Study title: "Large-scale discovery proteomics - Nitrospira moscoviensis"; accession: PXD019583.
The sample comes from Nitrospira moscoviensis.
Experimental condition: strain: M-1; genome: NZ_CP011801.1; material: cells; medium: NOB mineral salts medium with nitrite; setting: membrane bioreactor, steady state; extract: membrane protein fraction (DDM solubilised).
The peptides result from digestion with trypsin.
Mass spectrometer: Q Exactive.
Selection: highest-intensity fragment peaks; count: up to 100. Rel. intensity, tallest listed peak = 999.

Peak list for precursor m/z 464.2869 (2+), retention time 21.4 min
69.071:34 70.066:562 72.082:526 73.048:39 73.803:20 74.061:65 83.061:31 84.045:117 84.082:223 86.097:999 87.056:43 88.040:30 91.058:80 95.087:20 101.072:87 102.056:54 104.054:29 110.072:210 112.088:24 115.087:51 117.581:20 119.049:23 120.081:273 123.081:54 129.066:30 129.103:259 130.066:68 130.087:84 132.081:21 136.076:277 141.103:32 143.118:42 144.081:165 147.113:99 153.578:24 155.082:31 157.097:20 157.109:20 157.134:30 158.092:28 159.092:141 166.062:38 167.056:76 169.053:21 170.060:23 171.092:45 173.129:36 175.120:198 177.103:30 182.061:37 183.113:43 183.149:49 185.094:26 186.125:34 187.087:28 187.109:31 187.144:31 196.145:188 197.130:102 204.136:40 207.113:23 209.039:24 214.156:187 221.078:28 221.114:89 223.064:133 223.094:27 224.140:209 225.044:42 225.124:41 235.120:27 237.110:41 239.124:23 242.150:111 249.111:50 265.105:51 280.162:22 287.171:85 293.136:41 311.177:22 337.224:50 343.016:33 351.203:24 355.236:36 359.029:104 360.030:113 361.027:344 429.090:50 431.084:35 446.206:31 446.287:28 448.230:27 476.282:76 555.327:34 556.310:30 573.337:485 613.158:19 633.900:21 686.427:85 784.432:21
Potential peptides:
- QLIPSLTR [probable, 95%]
Molecular formula: C41H74N12O12 | Intensity explained: 39% | Cleavages seen: 4 of 7 | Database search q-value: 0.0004 | Protein: Fumarate hydratase class II (fumC, A0A0K2GC26) | Position in protein: 173-180 | Protein's organism: Nitrospira moscoviensis | Order taken from the database: Q1-L2, S5-T7
Peak labels: 86.097: immonium L/I, 70.066: immonium P, 573.337: y5, 224.140: b2-H2O, 175.120: y1, 214.156: a2, 84.045: immonium Q-NH3, 242.150: b2, 101.072: a1, 686.427: y6, 287.171: y5++, 476.282: y4, 74.061: immonium T, 337.224: b3-H2O, 225.124: b2-NH3, 355.236: b3, 555.327: y5-H2O, 556.310: y5-NH3, 158.092: y1-NH3, 112.088: immonium R-NH3, 157.109: y1-H2O